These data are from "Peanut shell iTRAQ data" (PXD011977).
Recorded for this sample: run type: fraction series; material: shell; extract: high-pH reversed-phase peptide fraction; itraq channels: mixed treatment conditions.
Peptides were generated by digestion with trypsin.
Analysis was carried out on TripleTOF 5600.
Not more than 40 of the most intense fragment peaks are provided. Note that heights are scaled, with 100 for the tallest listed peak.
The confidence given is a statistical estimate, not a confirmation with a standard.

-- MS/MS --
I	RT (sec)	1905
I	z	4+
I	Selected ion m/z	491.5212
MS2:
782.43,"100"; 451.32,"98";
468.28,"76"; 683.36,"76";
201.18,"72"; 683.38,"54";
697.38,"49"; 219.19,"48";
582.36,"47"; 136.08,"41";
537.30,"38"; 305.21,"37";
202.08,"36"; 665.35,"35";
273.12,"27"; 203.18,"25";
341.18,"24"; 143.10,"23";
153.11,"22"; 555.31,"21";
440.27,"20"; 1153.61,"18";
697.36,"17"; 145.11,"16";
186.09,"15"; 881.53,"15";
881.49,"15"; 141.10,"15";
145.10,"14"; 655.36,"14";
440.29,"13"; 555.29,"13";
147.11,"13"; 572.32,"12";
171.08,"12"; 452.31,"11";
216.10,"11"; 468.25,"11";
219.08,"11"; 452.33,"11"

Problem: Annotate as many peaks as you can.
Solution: imm(Y) (136.08); internal NA (186.09); internal SN (202.08); internal SQ (216.10); internal SNA (273.12); whole tag (305.21); y1 (451.32); b1 (468.28); b2-H2O (537.30); b2 (555.31); y2 (582.36); a3 (655.36); b3-H2O (665.35); b3 (683.36); y3 (697.38); b4 (782.43); b5 (881.49); b8 (1153.61)

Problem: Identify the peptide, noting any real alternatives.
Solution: [+304.2054]-YSQVVSNALDMK[+304.2054] - 99%

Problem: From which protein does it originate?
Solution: 40S ribosomal protein S18 (Ahy_A09g041659, A0A445BDE3), residues 105 to 116; it is shared, with other genes numbering 2.

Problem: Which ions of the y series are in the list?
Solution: y1, y2 and y3.